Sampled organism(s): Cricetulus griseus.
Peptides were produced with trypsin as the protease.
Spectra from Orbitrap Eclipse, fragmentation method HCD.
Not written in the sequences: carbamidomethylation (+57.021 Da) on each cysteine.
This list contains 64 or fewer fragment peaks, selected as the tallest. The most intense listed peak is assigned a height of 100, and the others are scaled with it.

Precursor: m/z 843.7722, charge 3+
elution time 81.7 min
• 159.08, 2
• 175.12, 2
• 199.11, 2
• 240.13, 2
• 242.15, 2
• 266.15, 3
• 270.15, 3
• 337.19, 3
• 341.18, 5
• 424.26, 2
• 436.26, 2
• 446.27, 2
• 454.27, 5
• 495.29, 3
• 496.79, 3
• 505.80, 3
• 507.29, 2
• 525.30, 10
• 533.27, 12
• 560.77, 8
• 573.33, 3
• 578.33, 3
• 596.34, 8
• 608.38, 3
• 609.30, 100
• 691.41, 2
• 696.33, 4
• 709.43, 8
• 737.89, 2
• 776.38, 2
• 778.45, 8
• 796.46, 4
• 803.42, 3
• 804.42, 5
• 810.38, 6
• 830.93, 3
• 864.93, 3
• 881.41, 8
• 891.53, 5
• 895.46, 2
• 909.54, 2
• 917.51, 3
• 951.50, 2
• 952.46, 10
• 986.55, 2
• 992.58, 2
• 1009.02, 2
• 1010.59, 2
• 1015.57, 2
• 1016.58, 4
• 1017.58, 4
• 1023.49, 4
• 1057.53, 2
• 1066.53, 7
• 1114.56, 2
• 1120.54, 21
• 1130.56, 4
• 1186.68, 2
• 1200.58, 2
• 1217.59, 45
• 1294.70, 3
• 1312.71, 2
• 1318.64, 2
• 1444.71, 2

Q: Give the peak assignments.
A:
175.12	y1
533.27	y5
696.33	y6
810.38	y7
881.41	y8
1023.49	y10
1120.54	y11
560.77	y11^2
1217.59	y12
609.30	y12^2
1318.64	y13
199.11	b2
270.15	b3
341.18	b4
454.27	b5
525.30	b6
596.34	b7
709.43	b8
796.46	b9
909.54	b10
1010.59	b11
1312.71	b15
1200.58	y12-NH3
436.26	b5-H2O
507.29	b6-H2O
578.33	b7-H2O
691.41	b8-H2O
778.45	b9-H2O
891.53	b10-H2O
992.58	b11-H2O
1294.70	b15-H2O
242.15	a3
159.08	int. TG
240.13	int. PAA
266.15	int. PPA
337.19	int. PPAA
424.26	int. PAALA
495.29	int. PAALAA

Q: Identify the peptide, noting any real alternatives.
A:
1. TPAALAALSLTGSGTPPAAANYPSSSR | 99%

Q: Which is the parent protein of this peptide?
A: Serine/arginine repetitive matrix protein 2 (I79_022432, G3IFB0), residues 2290 to 2316 (not unique: other genes encoding it, 2).

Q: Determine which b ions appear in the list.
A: b2, b3, b4, b5, b6, b7, b8, b9, b10, b11 and b15.

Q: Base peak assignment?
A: The ion at m/z 609.30 is y12^2, corresponding to the last 12 residues (PPAAANYPSSSR), charge 2+.

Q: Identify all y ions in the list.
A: y1, y5, y6, y7, y8, y10, y11, y12 and y13.